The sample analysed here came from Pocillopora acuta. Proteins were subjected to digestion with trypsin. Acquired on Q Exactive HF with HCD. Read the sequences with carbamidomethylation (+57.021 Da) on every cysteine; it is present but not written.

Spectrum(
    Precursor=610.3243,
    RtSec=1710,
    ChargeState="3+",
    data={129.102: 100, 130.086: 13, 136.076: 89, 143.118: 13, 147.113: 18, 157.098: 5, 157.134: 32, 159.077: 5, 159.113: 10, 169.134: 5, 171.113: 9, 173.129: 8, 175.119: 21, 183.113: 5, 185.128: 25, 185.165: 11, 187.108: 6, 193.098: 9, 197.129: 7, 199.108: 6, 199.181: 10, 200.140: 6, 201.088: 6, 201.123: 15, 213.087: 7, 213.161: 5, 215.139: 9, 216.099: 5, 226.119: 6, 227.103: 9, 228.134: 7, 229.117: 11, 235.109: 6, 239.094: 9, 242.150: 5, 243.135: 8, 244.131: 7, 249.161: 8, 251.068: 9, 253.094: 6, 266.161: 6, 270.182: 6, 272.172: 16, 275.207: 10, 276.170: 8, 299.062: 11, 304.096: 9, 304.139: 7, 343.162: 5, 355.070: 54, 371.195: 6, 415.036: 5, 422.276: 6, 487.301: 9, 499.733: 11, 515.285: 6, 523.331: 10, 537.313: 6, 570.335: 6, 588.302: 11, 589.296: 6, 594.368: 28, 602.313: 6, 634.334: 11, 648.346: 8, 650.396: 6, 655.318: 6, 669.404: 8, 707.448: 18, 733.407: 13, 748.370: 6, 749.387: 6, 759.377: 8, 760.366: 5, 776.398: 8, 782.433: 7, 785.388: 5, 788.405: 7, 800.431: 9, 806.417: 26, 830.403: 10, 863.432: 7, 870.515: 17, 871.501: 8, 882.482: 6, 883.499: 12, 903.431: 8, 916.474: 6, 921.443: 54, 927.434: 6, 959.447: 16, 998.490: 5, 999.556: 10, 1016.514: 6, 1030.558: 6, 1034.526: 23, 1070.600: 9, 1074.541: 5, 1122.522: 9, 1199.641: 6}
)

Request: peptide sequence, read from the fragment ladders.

Taking the precursor at m/z 610.3243 with its charge of 3+, we get a neutral mass of 1827.951 Da.

y series from the C-terminal end, starting value H2O + H+ (19.018):
y1 147.113: +128.095 = K
y2 275.207: +128.094 = K
y3 422.276: +147.069 = F
y4 523.331: +101.055 = T
y5 594.368: +71.037 = A
y6 707.448: +113.080 = L/I
y7 870.515: +163.067 = Y
y8 999.556: +129.041 = E
y9 1070.600: +71.044 = A
y10 1199.641: +129.041 = E
Gap between the last y ion and the whole peptide (MH+): 629.32 = a gap, not read here

b series, reading in from the N-terminus, initial value a proton (1.007):
b(n) 759.377: +758.370 = a gap, not read here
b(n) 830.403: +71.026 = A
b(n) 959.447: +129.044 = E
b(n) 1122.522: +163.075 = Y

That gives [629.32 Da]EAEYLATFKK; these steps do not settle the rest. Leu and Ile weigh the same, so both are written L.

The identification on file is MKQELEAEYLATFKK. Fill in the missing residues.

- MKQEL: calculated 629.321, observed 629.32
Its calculated mass is 1827.944 Da, and the precursor gives 1827.951.

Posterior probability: 99%
Fragment assignments: 129.102 (y1-H2O), 130.086 (y1-NH3), 136.076 (Y immonium), 147.113 (y1), 275.207 (y2), 371.195 (int(QEL)), 422.276 (y3), 523.331 (y4), 594.368 (y5), 648.346 (y11-NH3^2), 707.448 (y6), 759.377 (b6), 776.398 (y13-H2O^2), 830.403 (b7), 870.515 (y7), 959.447 (b8), 999.556 (y8), 1070.600 (y9), 1122.522 (b9), 1199.641 (y10)